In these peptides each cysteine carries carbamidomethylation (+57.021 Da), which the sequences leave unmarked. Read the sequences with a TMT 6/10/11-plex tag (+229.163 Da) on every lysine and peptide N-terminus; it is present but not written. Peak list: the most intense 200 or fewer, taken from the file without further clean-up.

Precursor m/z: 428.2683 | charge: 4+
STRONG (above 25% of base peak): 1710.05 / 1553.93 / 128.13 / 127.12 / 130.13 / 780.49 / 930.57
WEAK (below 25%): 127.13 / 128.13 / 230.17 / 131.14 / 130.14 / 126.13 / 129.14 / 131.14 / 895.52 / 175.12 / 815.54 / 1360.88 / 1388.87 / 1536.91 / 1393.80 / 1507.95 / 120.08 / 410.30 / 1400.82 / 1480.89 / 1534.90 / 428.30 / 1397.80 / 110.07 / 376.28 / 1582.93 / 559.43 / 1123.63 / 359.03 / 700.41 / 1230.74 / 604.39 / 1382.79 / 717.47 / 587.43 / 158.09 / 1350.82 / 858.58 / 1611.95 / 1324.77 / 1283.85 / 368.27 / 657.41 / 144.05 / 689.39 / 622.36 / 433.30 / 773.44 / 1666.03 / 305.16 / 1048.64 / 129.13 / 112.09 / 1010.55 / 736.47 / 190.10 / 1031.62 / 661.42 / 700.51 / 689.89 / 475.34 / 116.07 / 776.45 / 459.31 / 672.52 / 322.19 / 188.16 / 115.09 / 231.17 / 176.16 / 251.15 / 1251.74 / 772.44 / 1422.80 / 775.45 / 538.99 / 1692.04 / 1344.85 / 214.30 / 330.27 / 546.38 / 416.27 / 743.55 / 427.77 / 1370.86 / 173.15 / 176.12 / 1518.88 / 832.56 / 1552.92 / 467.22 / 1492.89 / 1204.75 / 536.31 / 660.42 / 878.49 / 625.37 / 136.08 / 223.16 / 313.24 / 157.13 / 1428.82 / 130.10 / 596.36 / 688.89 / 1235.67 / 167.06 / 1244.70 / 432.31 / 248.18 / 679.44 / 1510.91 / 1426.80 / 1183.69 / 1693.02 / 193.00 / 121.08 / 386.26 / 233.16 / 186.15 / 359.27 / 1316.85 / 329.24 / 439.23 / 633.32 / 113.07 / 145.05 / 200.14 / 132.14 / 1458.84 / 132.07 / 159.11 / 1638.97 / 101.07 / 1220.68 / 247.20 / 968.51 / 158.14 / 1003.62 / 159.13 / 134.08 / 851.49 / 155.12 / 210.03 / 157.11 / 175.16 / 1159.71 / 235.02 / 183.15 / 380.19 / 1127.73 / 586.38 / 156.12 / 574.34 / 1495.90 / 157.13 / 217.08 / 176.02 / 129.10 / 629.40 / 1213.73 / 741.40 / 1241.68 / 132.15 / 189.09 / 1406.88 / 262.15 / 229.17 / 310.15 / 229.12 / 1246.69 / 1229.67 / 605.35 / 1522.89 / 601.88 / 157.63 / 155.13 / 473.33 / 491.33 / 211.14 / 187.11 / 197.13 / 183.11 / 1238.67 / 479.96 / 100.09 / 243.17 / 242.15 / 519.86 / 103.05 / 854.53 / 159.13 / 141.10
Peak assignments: 175.12 (y(1) +R); 322.19 (y(2) +F); 679.44 (y(3) +K); 780.49 (y(4) +T); 895.52 (y(5) +D); 1010.55 (y(6) +D); 1123.63 (y(7) +L); 587.43 (b(1) +K); 700.51 (b(2) +L); 815.54 (b(3) +D); 930.57 (b(4) +D); 1031.62 (b(5) +T); 1388.87 (b(6) +K); 157.11 (y(1)-H2O); 158.09 (y(1)-NH3); 305.16 (y(2)-NH3); 878.49 (y(5)-NH3); 1370.86 (b(6)-H2O); 559.43 (a(1)); 672.52 (a(2)); 1003.62 (a(5)); 1360.88 (a(6)); 1710.05 (precursor); 574.34 (int. DTK); 112.09 (imm R-NH3); 120.08 (imm F); 230.17 (tag ion); 126.13 (tag reporter); 127.12 (tag reporter); 127.13 (tag reporter); 128.13 (tag reporter); 128.13 (tag reporter); 129.13 (tag reporter); 129.14 (tag reporter); 130.13 (tag reporter); 130.14 (tag reporter); 131.14 (tag reporter); 131.14 (tag reporter); 121.08 (imm F M+1); 132.14 (tag reporter M+1); 132.15 (tag reporter M+1); 176.12 (y(1) M+1); 231.17 (tag ion M+1)
Top hit: KLDDTKFR, 0.99
Modified residues: only the fixed ones
Formula: C69[13C]12H135N16[15N]3O20
Theoretical neutral mass: 1709.0444 Da
Intensity explained: 60%
Bond coverage: 7 of 7
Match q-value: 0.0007
Species: Homo sapiens

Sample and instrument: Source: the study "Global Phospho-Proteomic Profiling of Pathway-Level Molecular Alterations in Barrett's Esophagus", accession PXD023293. The specimen is from Homo sapiens. Conditions of this sample: material: esophageal biopsy; multiplexed: Barrett's esophagus, paired adjacent normal and non-Barrett's control biopsies. Protease: trypsin. The spectra were recorded on Q Exactive HF-X. Charge deconvolution was applied to those fragments whose charge was readable.